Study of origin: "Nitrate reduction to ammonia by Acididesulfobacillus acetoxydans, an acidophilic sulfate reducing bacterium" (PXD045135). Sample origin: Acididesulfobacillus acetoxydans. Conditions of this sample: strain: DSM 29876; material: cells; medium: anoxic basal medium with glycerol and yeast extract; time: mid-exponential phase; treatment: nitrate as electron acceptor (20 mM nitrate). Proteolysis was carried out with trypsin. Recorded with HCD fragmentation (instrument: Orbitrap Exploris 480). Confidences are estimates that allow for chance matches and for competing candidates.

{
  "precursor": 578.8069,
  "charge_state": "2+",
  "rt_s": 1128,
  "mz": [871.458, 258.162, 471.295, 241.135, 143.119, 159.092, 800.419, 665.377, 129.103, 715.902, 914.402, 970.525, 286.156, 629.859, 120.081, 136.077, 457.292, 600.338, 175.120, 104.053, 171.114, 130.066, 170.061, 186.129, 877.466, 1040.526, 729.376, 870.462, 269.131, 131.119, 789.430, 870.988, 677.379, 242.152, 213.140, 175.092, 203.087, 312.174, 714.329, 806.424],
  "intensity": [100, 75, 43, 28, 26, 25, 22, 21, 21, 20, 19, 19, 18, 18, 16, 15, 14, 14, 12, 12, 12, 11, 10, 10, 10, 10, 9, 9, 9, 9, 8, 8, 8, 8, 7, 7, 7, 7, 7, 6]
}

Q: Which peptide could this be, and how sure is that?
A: WVAAEEPNLK
Match probability: 99%
Not ruled out: -

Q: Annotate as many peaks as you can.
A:
871.46 → y8
258.16 → a2
471.30 → y4
159.09 → immonium W
800.42 → y7
129.10 → y1-H2O
970.53 → y9
286.16 → b2
600.34 → y5
729.38 → y6
242.15 → internal-VAA
Likely also present: AVMAAQGSVLTNKYAEGYPGKR, charge 4, m/z 578.56; its peaks: b2 171.11, y1 175.12, y4 457.29, y6 677.38, y7 806.42, y9 1040.53